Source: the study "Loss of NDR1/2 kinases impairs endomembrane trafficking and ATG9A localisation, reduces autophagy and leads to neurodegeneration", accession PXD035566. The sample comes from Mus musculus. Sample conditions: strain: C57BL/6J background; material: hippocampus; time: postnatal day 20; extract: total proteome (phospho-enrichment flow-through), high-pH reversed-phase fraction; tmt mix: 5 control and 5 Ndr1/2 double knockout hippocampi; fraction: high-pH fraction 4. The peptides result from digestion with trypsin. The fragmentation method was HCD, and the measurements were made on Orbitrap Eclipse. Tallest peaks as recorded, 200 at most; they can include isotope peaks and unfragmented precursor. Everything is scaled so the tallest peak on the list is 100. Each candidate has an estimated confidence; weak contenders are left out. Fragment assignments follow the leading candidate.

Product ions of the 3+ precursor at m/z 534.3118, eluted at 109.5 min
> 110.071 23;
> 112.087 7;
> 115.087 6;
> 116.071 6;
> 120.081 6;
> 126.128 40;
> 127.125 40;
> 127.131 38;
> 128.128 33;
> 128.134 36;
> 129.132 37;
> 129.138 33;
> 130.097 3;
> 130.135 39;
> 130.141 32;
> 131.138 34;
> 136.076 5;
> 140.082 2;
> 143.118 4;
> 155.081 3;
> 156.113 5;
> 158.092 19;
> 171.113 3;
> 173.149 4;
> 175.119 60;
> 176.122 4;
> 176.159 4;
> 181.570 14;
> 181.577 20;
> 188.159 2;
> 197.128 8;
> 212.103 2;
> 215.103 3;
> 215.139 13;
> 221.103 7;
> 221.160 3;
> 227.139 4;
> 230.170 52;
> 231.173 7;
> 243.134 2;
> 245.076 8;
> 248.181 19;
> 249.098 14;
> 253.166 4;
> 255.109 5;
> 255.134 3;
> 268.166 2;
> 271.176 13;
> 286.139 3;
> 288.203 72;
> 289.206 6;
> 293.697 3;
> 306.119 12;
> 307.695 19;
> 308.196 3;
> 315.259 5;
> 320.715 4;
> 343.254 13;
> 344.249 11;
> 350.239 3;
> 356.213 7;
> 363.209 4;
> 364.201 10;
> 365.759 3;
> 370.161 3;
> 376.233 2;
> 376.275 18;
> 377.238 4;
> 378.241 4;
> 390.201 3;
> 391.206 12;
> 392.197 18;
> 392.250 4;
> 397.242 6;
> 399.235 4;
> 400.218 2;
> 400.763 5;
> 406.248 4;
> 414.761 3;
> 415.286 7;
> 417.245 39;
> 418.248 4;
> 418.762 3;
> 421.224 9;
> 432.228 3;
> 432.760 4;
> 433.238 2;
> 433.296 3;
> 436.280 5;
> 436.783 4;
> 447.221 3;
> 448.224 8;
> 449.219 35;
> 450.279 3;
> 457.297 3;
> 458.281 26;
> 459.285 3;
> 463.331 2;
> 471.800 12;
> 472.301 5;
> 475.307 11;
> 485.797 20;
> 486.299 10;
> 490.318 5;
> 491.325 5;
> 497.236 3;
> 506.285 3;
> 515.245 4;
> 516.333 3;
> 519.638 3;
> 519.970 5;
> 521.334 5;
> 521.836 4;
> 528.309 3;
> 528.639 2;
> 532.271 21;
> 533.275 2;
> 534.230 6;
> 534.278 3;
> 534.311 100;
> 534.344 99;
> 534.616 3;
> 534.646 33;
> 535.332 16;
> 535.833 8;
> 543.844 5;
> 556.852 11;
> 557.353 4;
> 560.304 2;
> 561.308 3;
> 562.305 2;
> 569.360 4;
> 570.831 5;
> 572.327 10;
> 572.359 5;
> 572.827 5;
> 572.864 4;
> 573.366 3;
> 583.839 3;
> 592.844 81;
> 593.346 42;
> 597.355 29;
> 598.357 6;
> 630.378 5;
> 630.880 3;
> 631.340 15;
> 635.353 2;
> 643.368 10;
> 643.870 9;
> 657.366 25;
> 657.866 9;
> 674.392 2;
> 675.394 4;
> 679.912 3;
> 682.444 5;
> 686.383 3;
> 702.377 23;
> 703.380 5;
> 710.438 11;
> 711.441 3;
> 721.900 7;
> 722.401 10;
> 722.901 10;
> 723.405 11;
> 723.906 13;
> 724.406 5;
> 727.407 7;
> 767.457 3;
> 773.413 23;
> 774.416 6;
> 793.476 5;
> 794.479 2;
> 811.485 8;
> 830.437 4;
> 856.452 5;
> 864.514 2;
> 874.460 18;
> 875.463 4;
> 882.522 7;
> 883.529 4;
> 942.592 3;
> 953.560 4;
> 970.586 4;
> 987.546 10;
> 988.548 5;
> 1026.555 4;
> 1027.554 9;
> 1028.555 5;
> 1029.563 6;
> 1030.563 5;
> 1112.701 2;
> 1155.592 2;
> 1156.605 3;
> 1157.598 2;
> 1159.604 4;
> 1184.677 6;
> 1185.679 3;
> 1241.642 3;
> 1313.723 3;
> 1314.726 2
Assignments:
175.119  y1 +R
288.203  y2 +L
417.245  y3 +E
532.271  y4 +D
631.340  y5 +V
702.377  y6 +A
773.413  y7 +A
874.460  y8 +T
987.546  y9 +L
572.327  y10++ +R
343.254  b1 +[TMT6plex]-L
458.281  b2 +D
307.695  b3++ +R
414.761  b5++ +LT
450.279  b6++ +A
970.586  b7 +A
485.797  b7++
1184.677  b9 +VD
592.844  b9++
1313.723  b10 +E
657.366  b10++
158.092  y1-NH3
271.176  y2-NH3
399.235  y3-H2O
400.218  y3-NH3
515.245  y4-NH3
856.452  y8-H2O
1241.642  y11-NH3
597.355  b3-NH3
710.438  b4-NH3
811.485  b5-NH3
406.248  b5-NH3++
882.522  b6-NH3
953.560  b7-NH3
583.839  b9-H2O++
315.259  a1
942.592  a7
528.309  p-H2O+++
534.311  p+++
143.118  int(AV-CO)
171.113  int(AV)
197.128  int(LT-H2O)
215.103  int(VD)
215.139  int(LT)
243.134  int(EL)
245.076  int(DE)
286.139  int(AVD)
112.087  immonium R-NH3
230.170  cleaved tag
126.128  tag reporter
127.125  tag reporter
127.131  tag reporter
128.128  tag reporter
128.134  tag reporter
129.132  tag reporter
129.138  tag reporter
130.135  tag reporter
130.141  tag reporter
131.138  tag reporter
176.122  y1 isotope
231.173  cleaved tag isotope
289.206  y2 isotope
308.196  b3++ isotope
418.248  y3 isotope
459.285  b2 isotope
486.299  b7++ isotope
528.639  p-H2O+++ isotope
533.275  y4 isotope
534.646  p+++ isotope
572.827  y10++ isotope
593.346  b9++ isotope
598.357  b3-NH3 isotope
657.866  b10++ isotope
703.380  y6 isotope
711.441  b4-NH3 isotope
774.416  y7 isotope
875.463  y8 isotope
883.529  b6-NH3 isotope
988.548  y9 isotope
1185.679  b9 isotope
1314.726  b10 isotope
Best candidate: [TMT6plex]-LDRLTAAVDELR, probability 99%
PTMs: a TMT 6/10/11-plex tag on the N-terminus; Error: -0.7 ppm; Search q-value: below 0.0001; Protein: Peroxisomal trans-2-enoyl-CoA reductase (Pecr, Q99MZ7); Position in protein: 52-63; Species: Mus musculus; Observed mass: 1599.914 Da